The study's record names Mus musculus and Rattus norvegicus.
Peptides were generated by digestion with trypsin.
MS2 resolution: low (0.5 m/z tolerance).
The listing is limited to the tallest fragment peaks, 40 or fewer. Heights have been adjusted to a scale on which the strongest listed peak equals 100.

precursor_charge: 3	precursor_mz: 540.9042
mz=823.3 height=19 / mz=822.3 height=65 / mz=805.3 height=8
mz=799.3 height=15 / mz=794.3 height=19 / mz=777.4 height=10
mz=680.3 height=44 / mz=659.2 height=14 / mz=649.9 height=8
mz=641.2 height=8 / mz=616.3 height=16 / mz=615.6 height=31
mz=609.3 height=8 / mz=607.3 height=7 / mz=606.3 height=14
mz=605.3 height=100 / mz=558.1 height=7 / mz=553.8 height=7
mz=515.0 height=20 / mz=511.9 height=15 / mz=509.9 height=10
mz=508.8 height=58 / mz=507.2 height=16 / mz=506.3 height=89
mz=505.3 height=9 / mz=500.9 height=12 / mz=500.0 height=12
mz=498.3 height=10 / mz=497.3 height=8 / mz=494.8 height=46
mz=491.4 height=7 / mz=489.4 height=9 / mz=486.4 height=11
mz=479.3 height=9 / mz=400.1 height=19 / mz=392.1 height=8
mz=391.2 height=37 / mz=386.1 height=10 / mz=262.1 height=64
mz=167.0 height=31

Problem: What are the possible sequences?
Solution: NRDEGSYH(cam)VDESR
Confidence: strong, 90%

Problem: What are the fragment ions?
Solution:
262.1  y2
391.2  y3
506.3  y4
605.3  y5
799.3  y6
400.1  y6^2
553.8  y9^2
386.1  b3
659.2  b6
822.3  b7
508.8  b8^2
558.1  b9^2
615.6  b10^2
680.3  b11^2
609.3  y10-H2O^2
497.3  b4-H2O
641.2  b6-H2O
392.1  y3 isotope
507.2  y4 isotope
606.3  y5 isotope
823.3  b7 isotope

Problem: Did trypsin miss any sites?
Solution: n = 1; after R2.

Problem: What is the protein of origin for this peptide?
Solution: Neurexin-1 (Nrxn1, Q9CS84, Mus musculus), residues 1464 to 1476 (shared; other genes: 2).

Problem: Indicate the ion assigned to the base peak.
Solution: m/z 605.3 = y5; the last 5 residues (VDESR), charge 1+.